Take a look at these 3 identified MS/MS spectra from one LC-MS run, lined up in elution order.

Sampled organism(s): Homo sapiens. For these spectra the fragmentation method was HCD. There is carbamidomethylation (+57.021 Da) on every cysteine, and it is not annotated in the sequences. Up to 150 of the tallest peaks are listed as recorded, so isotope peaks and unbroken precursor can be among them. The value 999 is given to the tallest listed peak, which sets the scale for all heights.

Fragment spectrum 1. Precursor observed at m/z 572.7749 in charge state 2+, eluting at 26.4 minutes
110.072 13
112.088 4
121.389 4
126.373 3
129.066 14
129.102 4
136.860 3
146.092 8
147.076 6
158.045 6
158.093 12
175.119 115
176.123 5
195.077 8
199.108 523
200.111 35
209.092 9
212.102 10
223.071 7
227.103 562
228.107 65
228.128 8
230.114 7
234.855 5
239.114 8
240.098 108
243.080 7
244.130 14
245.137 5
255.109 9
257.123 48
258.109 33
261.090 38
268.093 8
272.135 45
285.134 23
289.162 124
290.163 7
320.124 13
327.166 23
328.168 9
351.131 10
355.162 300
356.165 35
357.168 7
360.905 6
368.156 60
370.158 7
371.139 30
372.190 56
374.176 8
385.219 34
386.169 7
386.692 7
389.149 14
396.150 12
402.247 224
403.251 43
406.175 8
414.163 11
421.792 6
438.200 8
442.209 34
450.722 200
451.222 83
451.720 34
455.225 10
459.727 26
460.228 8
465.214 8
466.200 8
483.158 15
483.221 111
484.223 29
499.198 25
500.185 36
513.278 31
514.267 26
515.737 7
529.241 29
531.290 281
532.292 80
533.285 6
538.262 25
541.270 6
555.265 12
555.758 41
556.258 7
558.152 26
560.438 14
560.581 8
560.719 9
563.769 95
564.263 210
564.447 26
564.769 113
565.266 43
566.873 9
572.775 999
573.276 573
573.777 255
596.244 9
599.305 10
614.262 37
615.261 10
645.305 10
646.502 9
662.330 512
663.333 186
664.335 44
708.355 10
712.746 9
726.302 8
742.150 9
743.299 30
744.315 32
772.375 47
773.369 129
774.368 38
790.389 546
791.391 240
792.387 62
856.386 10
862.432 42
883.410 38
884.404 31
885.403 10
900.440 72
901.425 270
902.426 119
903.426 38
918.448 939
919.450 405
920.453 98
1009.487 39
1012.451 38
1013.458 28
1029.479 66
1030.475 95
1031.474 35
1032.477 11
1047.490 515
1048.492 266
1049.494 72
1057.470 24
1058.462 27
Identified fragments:
* 112.088 = imm R-NH3
* 158.093 = y1-NH3
* 175.119 = y1
* 176.123 = y1 M+1
* 199.108 = a2
* 200.111 = a2 M+1
* 209.092 = b2-H2O
* 227.103 = b2
* 228.107 = b2 M+1
* 230.114 = EQ-CO internal
* 240.098 = EQ-H2O internal
* 243.080 = ME-H2O internal
* 257.123 = QQ internal
* 258.109 = EQ internal
* 261.090 = ME internal
* 272.135 = y2-NH3
* 289.162 = y2
* 290.163 = y2 M+1
* 327.166 = a3
* 328.168 = a3 M+1
* 355.162 = b3
* 356.165 = MEL-H2O internal
* 357.168 = MEL-H2O internal M+1
* 368.156 = EQQ-H2O internal
* 371.139 = QME-H2O internal
* 374.176 = MEL internal
* 385.219 = y3-NH3
* 386.169 = EQQ internal
* 386.692 = y6-H2O^2+
* 389.149 = QME internal
* 402.247 = y3
* 403.251 = y3 M+1
* 450.722 = y7-H2O^2+
* 451.222 = y7-H2O^2+ M+1
* 451.720 = y7-H2O^2+ M+2
* 455.225 = a4
* 459.727 = y7^2+
* 460.228 = y7^2+ M+1
* 465.214 = b4-H2O
* 483.221 = b4
* 484.223 = b4 M+1
* 513.278 = y4-H2O
* 514.267 = y4-NH3
* 515.737 = y8-NH3^2+
* 531.290 = y4
* 532.292 = y4 M+1
* 563.769 = parent-H2O^2+
* 564.263 = parent-NH3^2+
* 564.769 = parent-NH3^2+ M+1
* 565.266 = parent-NH3^2+ M+2
* 572.775 = parent^2+
* 573.276 = parent^2+ M+1
* 573.777 = parent^2+ M+2
* 614.262 = b5
* 615.261 = b5 M+1
* 645.305 = y5-NH3
* 662.330 = y5
* 663.333 = y5 M+1
* 664.335 = y5 M+2
* 743.299 = b6
* 772.375 = y6-H2O
* 773.369 = y6-NH3
* 774.368 = y6-NH3 M+1
* 790.389 = y6
* 791.391 = y6 M+1
* 792.387 = y6 M+2
* 856.386 = b7
* 900.440 = y7-H2O
* 901.425 = y7-NH3
* 902.426 = y7-NH3 M+1
* 903.426 = y7-NH3 M+2
* 918.448 = y7
* 919.450 = y7 M+1
* 920.453 = y7 M+2
* 1029.479 = y8-H2O
* 1047.490 = y8
* 1048.492 = y8 M+1
* 1049.494 = y8 M+2
ID: PEQQMELNR
Certainty: 0.99

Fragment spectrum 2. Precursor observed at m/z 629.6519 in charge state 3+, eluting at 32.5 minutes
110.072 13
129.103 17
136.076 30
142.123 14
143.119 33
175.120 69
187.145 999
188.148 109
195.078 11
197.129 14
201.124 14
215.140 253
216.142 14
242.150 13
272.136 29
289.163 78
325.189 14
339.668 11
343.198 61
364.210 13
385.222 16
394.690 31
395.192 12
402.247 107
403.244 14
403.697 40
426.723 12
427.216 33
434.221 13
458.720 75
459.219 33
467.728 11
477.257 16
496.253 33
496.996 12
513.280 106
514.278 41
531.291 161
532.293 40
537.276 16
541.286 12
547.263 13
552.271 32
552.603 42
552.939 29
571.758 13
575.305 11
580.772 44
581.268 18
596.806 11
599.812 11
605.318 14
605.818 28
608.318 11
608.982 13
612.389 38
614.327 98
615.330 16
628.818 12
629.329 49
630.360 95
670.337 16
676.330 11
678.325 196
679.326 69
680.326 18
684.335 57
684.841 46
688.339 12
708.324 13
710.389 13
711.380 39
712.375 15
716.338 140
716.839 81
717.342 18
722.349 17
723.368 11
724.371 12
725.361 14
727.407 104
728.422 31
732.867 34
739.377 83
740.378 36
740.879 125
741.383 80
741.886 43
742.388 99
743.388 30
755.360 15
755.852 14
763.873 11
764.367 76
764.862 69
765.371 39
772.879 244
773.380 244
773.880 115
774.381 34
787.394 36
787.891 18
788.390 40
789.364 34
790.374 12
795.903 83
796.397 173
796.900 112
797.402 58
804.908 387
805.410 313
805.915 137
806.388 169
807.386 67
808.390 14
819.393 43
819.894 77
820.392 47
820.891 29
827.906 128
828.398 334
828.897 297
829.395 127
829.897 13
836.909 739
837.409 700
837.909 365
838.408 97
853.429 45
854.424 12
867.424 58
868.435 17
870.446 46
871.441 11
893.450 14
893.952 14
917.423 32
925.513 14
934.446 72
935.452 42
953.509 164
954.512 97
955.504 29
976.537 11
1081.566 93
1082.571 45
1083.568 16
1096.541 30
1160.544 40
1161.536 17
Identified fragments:
* 175.120 = y1
* 187.145 = a2
* 188.148 = a2 M+1
* 197.129 = b2-H2O
* 215.140 = b2
* 216.142 = b2 M+1
* 242.150 = LQ internal
* 272.136 = y2-NH3
* 289.163 = y2
* 325.189 = b3-H2O
* 339.668 = y5^2+
* 343.198 = b3
* 364.210 = b6^2+
* 385.222 = y3-NH3
* 394.690 = y6-H2O^2+
* 395.192 = y6-H2O^2+ M+1
* 402.247 = y3
* 403.697 = y6^2+
* 458.720 = y7-H2O^2+
* 459.219 = y7-H2O^2+ M+1
* 467.728 = y7^2+
* 477.257 = b8^2+
* 513.280 = y4-H2O
* 531.291 = y4
* 532.293 = y4 M+1
* 541.286 = b9^2+
* 580.772 = y9^2+
* 581.268 = y9^2+ M+1
* 596.806 = b10-NH3^2+
* 605.318 = b10^2+
* 608.318 = parent-CH4SO^3+
* 612.389 = b5
* 614.327 = y5-CH4SO
* 615.330 = y5-CH4SO M+1
* 678.325 = y5
* 679.326 = y5 M+1
* 680.326 = y5 M+2
* 684.335 = y11-CH4SO^2+
* 684.841 = y11-CH4SO^2+ M+1
* 710.389 = b6-NH3
* 716.338 = y11^2+
* 716.839 = y11^2+ M+1
* 717.342 = y11^2+ M+2
* 727.407 = b6
* 740.879 = y12-CH4SO^2+
* 741.383 = y12-CH4SO^2+ M+1
* 741.886 = y12-CH4SO^2+ M+2
* 742.388 = y6-CH4SO
* 743.388 = y6-CH4SO M+1
* 763.873 = y12-H2O^2+
* 764.367 = y12-NH3^2+
* 764.862 = y12-NH3^2+ M+1
* 765.371 = y12-NH3^2+ M+2
* 772.879 = y12^2+
* 773.380 = y12^2+ M+1
* 773.880 = y12^2+ M+2
* 774.381 = y12^2+ M+3
* 789.364 = y6-NH3
* 790.374 = y6-NH3 M+1
* 804.908 = y13-CH4SO^2+
* 805.410 = y13-CH4SO^2+ M+1
* 805.915 = y13-CH4SO^2+ M+2
* 806.388 = y6
* 807.386 = y6 M+1
* 808.390 = y6 M+2
* 827.906 = y13-H2O^2+
* 828.398 = y13-NH3^2+
* 828.897 = y13-NH3^2+ M+1
* 829.395 = y13-NH3^2+ M+2
* 829.897 = y13-NH3^2+ M+3
* 836.909 = y13^2+
* 837.409 = y13^2+ M+1
* 837.909 = y13^2+ M+2
* 838.408 = y13^2+ M+3
* 870.446 = y7-CH4SO
* 893.450 = y14^2+
* 893.952 = y14^2+ M+1
* 917.423 = y7-NH3
* 925.513 = a8
* 934.446 = y7
* 935.452 = y7 M+1
* 953.509 = b8
* 954.512 = b8 M+1
* 1081.566 = b9
* 1082.571 = b9 M+1
* 1083.568 = b9 M+2
* 1096.541 = y9-CH4SO
* 1160.544 = y9
ID: TLQLRDPEQQM[Oxidation]ELNR
Certainty: 0.99

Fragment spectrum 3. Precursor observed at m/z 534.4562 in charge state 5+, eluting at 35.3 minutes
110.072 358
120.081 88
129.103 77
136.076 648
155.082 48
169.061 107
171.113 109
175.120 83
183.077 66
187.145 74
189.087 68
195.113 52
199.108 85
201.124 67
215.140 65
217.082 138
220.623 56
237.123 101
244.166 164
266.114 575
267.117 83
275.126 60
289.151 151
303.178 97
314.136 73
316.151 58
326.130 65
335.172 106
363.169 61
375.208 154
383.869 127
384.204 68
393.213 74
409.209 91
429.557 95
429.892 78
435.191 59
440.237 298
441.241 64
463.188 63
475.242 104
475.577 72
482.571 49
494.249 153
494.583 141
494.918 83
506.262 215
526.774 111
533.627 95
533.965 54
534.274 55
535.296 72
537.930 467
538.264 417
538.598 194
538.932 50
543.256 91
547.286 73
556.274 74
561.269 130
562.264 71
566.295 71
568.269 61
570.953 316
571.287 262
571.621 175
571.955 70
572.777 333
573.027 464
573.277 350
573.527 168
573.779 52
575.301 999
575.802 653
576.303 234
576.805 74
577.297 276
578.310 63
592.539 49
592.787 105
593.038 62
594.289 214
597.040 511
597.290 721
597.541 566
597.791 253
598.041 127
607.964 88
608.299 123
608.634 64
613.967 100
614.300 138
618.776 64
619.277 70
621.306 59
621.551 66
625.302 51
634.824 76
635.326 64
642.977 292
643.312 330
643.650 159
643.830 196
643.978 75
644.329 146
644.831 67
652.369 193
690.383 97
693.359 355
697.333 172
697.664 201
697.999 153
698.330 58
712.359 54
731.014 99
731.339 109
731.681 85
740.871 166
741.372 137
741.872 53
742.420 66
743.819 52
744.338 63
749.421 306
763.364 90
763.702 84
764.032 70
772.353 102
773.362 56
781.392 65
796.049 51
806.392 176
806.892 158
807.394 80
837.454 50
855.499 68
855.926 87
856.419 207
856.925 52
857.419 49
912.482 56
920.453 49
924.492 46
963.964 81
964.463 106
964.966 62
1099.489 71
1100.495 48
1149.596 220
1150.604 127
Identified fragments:
* 110.072 = imm H
* 120.081 = imm F
* 136.076 = imm Y
* 155.082 = GP internal
* 169.061 = b2-H2O
* 171.113 = PT-CO internal
* 175.120 = y1
* 189.087 = SE-CO internal
* 195.113 = PP internal
* 199.108 = PT internal
* 217.082 = SE internal
* 220.623 = y3^2+
* 266.114 = b3-H2O
* 267.117 = b3-H2O M+1
* 275.126 = HH internal
* 289.151 = y4^2+
* 303.178 = y2
* 316.151 = SEV internal
* 326.130 = MGH internal
* 363.169 = b4-H2O
* 383.869 = y10^3+
* 384.204 = y10^3+ M+1
* 393.213 = PPPT internal
* 429.557 = y11^3+
* 429.892 = y11^3+ M+1
* 440.237 = y3
* 441.241 = y3 M+1
* 463.188 = MGHH internal
* 475.242 = y12^3+
* 475.577 = y12^3+ M+1
* 494.249 = y13^3+
* 494.583 = y13^3+ M+1
* 494.918 = y13^3+ M+2
* 526.774 = y9^2+
* 537.930 = y14^3+
* 538.264 = y14^3+ M+1
* 538.598 = y14^3+ M+2
* 538.932 = y14^3+ M+3
* 556.274 = PPPTY internal
* 561.269 = b6-H2O
* 566.295 = y10-H2O^2+
* 570.953 = y15^3+
* 571.287 = y15^3+ M+1
* 571.621 = y15^3+ M+2
* 571.955 = y15^3+ M+3
* 575.301 = y10^2+
* 575.802 = y10^2+ M+1
* 576.303 = y10^2+ M+2
* 576.805 = y10^2+ M+3
* 577.297 = y4
* 613.967 = y16^3+
* 614.300 = y16^3+ M+1
* 634.824 = y11-H2O^2+
* 635.326 = y11-H2O^2+ M+1
* 642.977 = y17^3+
* 643.312 = PPPTYS internal
* 643.830 = y11^2+
* 644.329 = y11^2+ M+1
* 644.831 = y11^2+ M+2
* 690.383 = y5
* 697.333 = y18^3+
* 697.664 = y18^3+ M+1
* 697.999 = y18^3+ M+2
* 698.330 = y18^3+ M+3
* 712.359 = y12^2+
* 731.014 = y19^3+
* 740.871 = y13^2+
* 741.372 = y13^2+ M+1
* 741.872 = y13^2+ M+2
* 763.364 = y20^3+
* 763.702 = y20^3+ M+1
* 764.032 = y20^3+ M+2
* 806.392 = y14^2+
* 806.892 = y14^2+ M+1
* 807.394 = y14^2+ M+2
* 837.454 = y6
* 855.926 = y15^2+
* 920.453 = y16^2+
* 963.964 = y17^2+
* 964.463 = y17^2+ M+1
* 964.966 = y17^2+ M+2
* 1149.596 = y10
* 1150.604 = y10 M+1
ID: EGPPPTYSEVMGHHPGASFLHHQR
Certainty: 0.99